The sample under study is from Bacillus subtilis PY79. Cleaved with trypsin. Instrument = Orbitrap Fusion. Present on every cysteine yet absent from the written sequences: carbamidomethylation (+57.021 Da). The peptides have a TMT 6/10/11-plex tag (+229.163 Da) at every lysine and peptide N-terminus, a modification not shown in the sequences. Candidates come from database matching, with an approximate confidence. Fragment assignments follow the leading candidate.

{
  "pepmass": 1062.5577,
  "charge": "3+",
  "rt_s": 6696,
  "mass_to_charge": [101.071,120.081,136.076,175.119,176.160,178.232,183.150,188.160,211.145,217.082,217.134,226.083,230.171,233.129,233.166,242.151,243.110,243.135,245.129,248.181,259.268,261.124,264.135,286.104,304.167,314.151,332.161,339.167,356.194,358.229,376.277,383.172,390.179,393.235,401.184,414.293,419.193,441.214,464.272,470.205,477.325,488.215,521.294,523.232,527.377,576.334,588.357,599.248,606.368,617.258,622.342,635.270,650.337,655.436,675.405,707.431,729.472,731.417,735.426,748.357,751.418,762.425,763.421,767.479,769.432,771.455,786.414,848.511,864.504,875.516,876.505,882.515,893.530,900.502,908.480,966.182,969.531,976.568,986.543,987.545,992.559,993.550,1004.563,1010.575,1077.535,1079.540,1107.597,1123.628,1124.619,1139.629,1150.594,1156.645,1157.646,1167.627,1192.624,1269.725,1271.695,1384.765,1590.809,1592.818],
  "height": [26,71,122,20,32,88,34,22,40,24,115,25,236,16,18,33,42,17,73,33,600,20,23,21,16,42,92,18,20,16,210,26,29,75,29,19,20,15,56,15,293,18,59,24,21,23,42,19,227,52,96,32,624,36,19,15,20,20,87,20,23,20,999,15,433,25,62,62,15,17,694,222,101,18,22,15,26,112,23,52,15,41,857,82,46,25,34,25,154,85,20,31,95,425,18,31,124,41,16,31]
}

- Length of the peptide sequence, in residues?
  The peptide has 23 residues.

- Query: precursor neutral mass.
  Mass (neutral) 3184.651 Da, computed as (m/z − 1.00728) × 3.

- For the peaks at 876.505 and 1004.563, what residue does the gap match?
  Measured gap 128.058 versus residue mass 128.059: a match to glutamine (Q).

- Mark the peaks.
  y1 +K (376.277) | y2 +T (477.325) | y3 +E (606.368) | y4 +Y (769.432) | y5 +L (882.515) | y6 +Q (1010.575) | y7 +N (1124.619) | y8 +F (1271.695) | y9 +L (1384.765) | b1 +Y (393.235) | b2 +A (464.272) | b3 +G (521.294) | b4 +E (650.337) | b5 +L (763.421) | b6 +I (876.505) | b7 +Q (1004.563) | b8 +Y (1167.627) | y3-H2O (588.357) | y4-H2O (751.418) | y5-H2O (864.504) | y6-H2O (992.559) | y6-NH3 (993.550) | y7-NH3 (1107.597) | b7-NH3 (987.545) | b8-NH3 (1150.594) | a4 (622.342) | a5 (735.426) | a6 (848.511) | a7 (976.568) | a8 (1139.629) | int SE (217.082) | int PF-CO (217.134) | int YP-CO (233.129) | int IQ (242.151) | int NQ (243.110) | int EL (243.135) | int PF (245.129) | int YP (261.124) | int PFS-H2O (314.151) | int PFS (332.161) | int NQL (356.194) | int FNQ (390.179) | int PFSS (419.193) | int PFSSSE (635.270) | imm Q (101.071) | imm F (120.081) | imm Y (136.076) | tag ion (230.171)

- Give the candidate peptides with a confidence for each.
  YAGELIQYPFSSSELFNQLYETK [confident]

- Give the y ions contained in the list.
  y1, y2, y3, y4, y5, y6, y7, y8 and y9.

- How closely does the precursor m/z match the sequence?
  Against the calculated m/z of 1062.5531, the error is +4.3 ppm.

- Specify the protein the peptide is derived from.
  Bifunctional oligoribonuclease and PAP phosphatase NrnA (nrnA, O34600), residues 172 to 194.

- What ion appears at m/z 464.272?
  The peak at m/z 464.272 belongs to b2, i.e. the first 2 residues (YA), charge 1+.